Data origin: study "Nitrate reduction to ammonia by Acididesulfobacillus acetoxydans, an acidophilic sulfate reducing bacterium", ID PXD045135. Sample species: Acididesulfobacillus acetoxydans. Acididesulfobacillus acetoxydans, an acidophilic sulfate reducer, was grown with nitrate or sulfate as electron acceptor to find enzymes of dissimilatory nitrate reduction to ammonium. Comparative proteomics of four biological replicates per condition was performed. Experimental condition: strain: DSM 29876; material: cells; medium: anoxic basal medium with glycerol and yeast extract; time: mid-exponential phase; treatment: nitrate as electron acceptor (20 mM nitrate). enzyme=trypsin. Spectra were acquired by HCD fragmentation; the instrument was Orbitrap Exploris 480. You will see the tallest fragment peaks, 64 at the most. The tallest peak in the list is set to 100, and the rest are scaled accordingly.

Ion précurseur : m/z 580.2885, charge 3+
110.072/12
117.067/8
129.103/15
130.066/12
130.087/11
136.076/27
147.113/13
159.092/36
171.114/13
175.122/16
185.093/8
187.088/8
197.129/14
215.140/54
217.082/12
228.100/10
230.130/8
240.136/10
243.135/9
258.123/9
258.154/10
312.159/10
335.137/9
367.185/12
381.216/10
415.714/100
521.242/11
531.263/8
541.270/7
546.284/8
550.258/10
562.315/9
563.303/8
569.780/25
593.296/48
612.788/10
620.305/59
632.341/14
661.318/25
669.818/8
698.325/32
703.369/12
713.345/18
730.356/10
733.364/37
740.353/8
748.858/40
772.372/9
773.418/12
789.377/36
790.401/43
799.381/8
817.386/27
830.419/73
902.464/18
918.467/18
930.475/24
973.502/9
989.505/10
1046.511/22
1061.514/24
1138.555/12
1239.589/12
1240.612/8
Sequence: EIAWTGYQSAAEREK (prob. 99%)
Modified residues: none
Share of listed intensity explained: 31%
Protein: 4-hydroxybenzoyl-CoA reductase subunit alpha (DEACI_1597, A0A8S0WN18)
Precursor neutral mass: 1737.844 Da
Order not shown by the fragments: E1-I2, Q8-A10, A11-E14
Marked peaks:
129.103: y1-18
130.066: y2-17^2
130.087: y1-17
136.076: Y immonium
147.113: y1
159.092: W immonium
215.140: a2
243.135: b2
541.270: y9^2
569.780: y10^2
620.305: y11^2
632.341: y5
713.345: y12^2
740.353: y13-17^2
748.858: y13^2
918.467: y8
1138.555: y10
Probable co-eluting peptide: GSTTGNYMLSHPDFSK/3 at m/z 581.27, with y3 381.216, y5 593.296, y6 730.356, y7 817.386, y8 930.475, y9 1061.514